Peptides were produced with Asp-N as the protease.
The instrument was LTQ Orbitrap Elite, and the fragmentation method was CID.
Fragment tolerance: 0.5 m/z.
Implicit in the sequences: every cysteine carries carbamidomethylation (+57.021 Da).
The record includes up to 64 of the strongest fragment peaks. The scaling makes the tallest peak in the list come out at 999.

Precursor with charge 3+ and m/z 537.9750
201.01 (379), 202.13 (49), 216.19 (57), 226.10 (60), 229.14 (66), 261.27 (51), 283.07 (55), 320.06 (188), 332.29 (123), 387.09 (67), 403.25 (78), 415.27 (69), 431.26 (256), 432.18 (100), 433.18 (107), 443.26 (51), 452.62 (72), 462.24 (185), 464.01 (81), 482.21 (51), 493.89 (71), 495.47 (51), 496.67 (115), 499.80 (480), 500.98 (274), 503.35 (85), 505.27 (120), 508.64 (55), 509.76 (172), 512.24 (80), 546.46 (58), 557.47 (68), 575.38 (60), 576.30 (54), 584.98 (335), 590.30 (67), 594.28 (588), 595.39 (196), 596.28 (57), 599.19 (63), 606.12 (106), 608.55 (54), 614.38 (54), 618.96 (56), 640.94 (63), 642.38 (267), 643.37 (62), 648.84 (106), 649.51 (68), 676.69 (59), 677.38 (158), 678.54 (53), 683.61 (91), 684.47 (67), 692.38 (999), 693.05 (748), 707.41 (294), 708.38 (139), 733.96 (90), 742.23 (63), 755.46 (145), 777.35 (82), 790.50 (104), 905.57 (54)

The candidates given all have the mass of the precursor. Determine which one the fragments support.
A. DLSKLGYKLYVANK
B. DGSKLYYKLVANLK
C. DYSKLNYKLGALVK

A fits best. Tally of matched b and y ions: 18 for A, 3 for B and 3 for C.

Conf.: 0.99
Fragment ions:
| m/z | ion |
|---|---|
| 201.01 | a2 |
| 229.14 | b2 |
| 261.27 | y2 |
| 332.29 | y3 |
| 431.26 | y4 |
| 432.18 | y4 isotope |
| 433.18 | y11+++ |
| 462.24 | y12+++ |
| 499.80 | y8++ or y13+++ |
| 509.76 | b9++ |
| 557.47 | b5 |
| 584.98 | y10++ |
| 594.28 | y5 |
| 595.39 | y5 isotope |
| 614.38 | b6 |
| 648.84 | y11++ |
| 683.61 | y12-H2O++ |
| 692.38 | y12++ |
| 707.41 | y6 |
| 708.38 | y6 isotope |
| 777.35 | b7 |
| 905.57 | b8 |